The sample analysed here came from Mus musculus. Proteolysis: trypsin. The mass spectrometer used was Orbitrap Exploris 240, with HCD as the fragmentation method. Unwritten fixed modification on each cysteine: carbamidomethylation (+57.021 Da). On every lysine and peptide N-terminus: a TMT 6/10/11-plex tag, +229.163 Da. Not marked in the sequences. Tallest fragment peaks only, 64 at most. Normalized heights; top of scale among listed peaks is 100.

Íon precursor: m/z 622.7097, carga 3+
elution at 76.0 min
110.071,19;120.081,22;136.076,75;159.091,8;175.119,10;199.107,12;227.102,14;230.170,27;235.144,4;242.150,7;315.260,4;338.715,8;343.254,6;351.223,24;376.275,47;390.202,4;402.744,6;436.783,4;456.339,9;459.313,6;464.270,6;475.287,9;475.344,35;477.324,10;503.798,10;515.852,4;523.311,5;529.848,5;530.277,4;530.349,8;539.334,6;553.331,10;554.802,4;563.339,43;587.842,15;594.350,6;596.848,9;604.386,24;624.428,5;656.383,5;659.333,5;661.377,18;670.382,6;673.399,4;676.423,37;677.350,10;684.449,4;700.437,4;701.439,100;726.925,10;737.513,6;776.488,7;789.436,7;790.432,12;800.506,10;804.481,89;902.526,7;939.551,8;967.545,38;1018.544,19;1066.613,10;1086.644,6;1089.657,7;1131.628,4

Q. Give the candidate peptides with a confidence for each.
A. FSVLQYVVPEVK [very strong]

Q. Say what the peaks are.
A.
376.28 → y1
475.34 → y2
604.39 → y3
701.44 → y4
351.22 → y4²⁺
800.51 → y5
464.27 → b2
563.34 → b3
676.42 → b4
804.48 → b5
967.55 → b6
1066.61 → b7
523.31 → y7-NH3²⁺
776.49 → a5
939.55 → a6
199.11 → int PE-CO
227.10 → int PE
242.15 → int LQ
120.08 → imm. F
136.08 → imm. Y
230.17 → whole tag

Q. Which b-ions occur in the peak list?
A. b2, b3, b4, b5, b6 and b7.